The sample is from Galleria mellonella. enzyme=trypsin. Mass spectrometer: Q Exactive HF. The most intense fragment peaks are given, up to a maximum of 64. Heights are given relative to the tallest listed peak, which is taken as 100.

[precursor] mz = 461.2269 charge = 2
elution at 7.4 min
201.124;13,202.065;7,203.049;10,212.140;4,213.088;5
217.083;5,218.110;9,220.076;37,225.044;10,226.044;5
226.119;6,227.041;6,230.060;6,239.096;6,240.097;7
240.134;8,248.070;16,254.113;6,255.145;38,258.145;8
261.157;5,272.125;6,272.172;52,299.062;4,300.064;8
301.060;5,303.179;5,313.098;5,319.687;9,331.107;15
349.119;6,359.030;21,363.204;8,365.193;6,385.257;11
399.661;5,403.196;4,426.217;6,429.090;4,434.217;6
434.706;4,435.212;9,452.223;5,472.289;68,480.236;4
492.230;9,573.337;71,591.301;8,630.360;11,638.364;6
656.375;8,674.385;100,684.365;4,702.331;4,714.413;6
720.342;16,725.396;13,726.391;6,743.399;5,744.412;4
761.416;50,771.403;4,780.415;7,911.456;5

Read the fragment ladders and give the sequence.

The 2+ precursor at m/z 461.2269 corresponds to a neutral mass of 920.439 Da.

y ions read from the C-terminal end; the starting point is water plus a proton (19.018):
y2 272.172: +253.154 = possibly P + R
y3 385.257: +113.085 = L/I
y4 472.289: +87.032 = S
y5 573.337: +101.048 = T
y6 674.385: +101.048 = T
y7 761.416: +87.031 = S
From the end of the y ladder to the whole peptide (MH+): 160.03 = C(+57.02)

b ions, from the N-terminus, starting at a proton (1.007):
b2 248.070: +247.063 = possibly C(+57.02) + S
b3 349.119: +101.049 = T

These steps get as far as C(cam)STTSL{253.154}, leaving the gaps open. Each L may be isoleucine.

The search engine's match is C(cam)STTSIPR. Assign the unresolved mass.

- PR: calculated 253.154, observed 253.154
Peptide mass: 920.439 Da (calculated).

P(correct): 0.99
Assignments:
ion	m/z
y2	272.172
y3	385.257
y4	472.289
y5	573.337
y6	674.385
y7	761.416
b2	248.070
b3	349.119
y2-17	255.145
y6-18	656.375
y7-18	743.399
b2-18	230.060
b3-18	331.107
a2	220.076
precursor-18^2+	452.223
SI internal	201.124